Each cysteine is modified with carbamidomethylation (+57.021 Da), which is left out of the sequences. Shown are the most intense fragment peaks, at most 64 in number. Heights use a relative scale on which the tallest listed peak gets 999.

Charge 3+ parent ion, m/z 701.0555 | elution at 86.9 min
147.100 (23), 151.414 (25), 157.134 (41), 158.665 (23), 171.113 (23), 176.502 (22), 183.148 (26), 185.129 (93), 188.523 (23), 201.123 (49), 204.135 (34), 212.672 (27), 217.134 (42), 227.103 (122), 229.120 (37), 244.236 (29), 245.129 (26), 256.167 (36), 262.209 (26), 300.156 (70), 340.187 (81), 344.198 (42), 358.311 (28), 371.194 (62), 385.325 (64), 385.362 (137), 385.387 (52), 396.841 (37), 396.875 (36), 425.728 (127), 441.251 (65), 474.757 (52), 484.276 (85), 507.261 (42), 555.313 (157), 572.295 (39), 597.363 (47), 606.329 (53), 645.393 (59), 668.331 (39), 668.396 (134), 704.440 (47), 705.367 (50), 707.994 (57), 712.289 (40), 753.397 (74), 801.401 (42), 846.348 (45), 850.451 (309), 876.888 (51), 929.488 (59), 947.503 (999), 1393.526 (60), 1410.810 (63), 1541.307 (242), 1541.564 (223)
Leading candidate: LAALDLAPELFPPFVMAGTK (0.98)
Mods: none | Elemental formula: C100H157N21O26S | Monoisotopic mass: 2100.1329 Da | Error: +5.6 ppm | Share of listed intensity explained: 59% | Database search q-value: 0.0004 | Source protein: Carbohydrate kinase, FGGY family protein (FUT82_04330, A0A0B7GVZ8) | Residues whose order the peaks leave open: L1-A2, L4-D5, P8-F11, M16-K20
Labelled peaks:
  507.261 y5
  606.329 y6
  753.397 y7
  850.451 y8
  425.728 y8^2+
  947.503 y9
  185.129 b2
  256.167 b3
  484.276 b5
  597.363 b6
  668.396 b7
  245.129 y5-18^2+
  929.488 y9-18
  157.134 a2
  201.123 int. LD-28
  227.103 int. PE
  229.120 int. LD
  300.156 int. ALD
  340.187 int. PEL
  344.198 int. PFV
  371.194 int. AALD
  441.251 int. PPFV
  572.295 int. PPFVM

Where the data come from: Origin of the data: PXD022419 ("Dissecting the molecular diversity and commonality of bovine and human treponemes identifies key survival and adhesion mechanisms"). Recorded for this sample: organism: Treponema phagedenis; material: cell pellet. The enzyme used for digestion was trypsin. Instrument for these spectra: Q Exactive.